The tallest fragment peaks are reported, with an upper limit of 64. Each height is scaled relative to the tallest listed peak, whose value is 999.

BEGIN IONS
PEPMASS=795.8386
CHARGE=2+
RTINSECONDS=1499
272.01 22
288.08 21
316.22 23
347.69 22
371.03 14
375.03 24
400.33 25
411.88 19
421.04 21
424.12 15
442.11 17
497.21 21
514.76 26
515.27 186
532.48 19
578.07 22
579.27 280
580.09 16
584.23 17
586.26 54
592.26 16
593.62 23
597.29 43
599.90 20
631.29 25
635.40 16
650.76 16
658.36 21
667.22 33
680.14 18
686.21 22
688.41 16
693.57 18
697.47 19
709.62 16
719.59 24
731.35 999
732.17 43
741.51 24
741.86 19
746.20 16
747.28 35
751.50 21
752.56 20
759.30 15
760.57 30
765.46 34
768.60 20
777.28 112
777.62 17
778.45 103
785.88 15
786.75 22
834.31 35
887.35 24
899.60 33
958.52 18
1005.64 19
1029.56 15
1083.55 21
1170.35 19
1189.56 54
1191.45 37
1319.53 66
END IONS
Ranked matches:
#1 ATTGAC(+57.02)AADGEGEGAPR - 99%
PTMs: carbamidomethylation on C6 | Elemental formula: C61H99N21O27S | Calculated mass: 1589.6740 Da | Backbone bonds with an ion: 7 of 16 | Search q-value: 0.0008 | Protein match: Protein kinase domain-containing protein (AB1Y20_000766, A0AB34K7K7) | Taxon: Prymnesium parvum | Residues the ladder does not order: T2-A5, D9-E11, G12-E13, G14-A15, P16-R17
Matched peaks: y11++ (515.27), b15 (1319.53), y6 (586.26), y12 (1189.56), b13 (1191.45), y16++ (760.57), y4 (400.33), y9 (887.35), b8-H2O (686.21)

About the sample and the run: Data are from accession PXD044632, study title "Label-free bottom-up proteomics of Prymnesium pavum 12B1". Organism: Prymnesium parvum. Sample conditions: strain: 12B1; material: lyophilized cell pellet; extract: tryptic peptides (urea/SDS lysate). The sample was digested using trypsin. Precursors were fragmented using CID; instrument: Orbitrap Fusion. Low-resolution MS/MS; allow 0.5 m/z on fragment masses.